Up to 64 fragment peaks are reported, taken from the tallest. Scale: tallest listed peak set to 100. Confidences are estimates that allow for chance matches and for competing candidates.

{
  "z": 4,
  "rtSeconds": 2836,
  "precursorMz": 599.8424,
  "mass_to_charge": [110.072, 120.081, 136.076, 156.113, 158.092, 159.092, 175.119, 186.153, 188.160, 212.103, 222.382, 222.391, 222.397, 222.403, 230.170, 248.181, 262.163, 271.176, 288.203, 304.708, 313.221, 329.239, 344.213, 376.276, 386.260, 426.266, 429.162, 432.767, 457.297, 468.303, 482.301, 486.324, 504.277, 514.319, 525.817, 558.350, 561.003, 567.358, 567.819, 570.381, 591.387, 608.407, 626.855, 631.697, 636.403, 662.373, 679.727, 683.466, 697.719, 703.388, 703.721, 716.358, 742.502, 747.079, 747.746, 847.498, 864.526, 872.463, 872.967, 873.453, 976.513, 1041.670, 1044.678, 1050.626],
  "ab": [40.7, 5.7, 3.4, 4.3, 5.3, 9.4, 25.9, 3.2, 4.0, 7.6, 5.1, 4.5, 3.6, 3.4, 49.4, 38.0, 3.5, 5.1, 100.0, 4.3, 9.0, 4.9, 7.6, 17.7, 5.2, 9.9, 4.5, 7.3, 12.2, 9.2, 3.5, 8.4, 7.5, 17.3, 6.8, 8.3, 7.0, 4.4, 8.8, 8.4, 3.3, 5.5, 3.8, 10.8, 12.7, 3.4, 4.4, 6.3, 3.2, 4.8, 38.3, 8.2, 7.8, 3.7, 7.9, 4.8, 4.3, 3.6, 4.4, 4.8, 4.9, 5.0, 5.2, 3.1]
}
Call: (+229.16)-GRPIPNVSWSK(+229.16)PDTDLR
Certainty: firm, 99%
Other candidates: none in contention
Modifications: a TMT 6/10/11-plex tag on the N-terminus and a TMT 6/10/11-plex tag on K11; Formula: C101[13C]8H176N28[15N]2O30; Calculated monoisotopic mass: 2395.3378 Da; Precursor mass error: +1.1 ppm; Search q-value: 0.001; Protein: Titin (Ttn, A2ASS6); Species: Mus musculus; Measured neutral mass: 2395.340 Da
Labelled peaks:
y1-NH3+: 158.092
imm W: 159.092
y1+: 175.119
int PN: 212.103
whole tag: 230.170
b3-NH3++: 262.163
y2-NH3+: 271.176
y2+: 288.203
b2-NH3+: 426.266
int PDTD: 429.162
b6++: 432.767
b7++: 482.301
y4+: 504.277
b8++: 525.817
b11+++: 561.003
b13+++: 631.697
b4-NH3+: 636.403
b10++: 662.373
b15+++: 703.721
y6+: 716.358
b6-NH3+: 847.498
b6+: 864.526
y13++: 872.463
y13++ iso1: 872.967
b8+: 1050.626

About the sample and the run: organism=Mus musculus. Sample details: strain: C57BL/6J; material: heart left ventricle. Protein digestion was performed with trypsin. Precursors were fragmented using HCD; instrument: Q Exactive.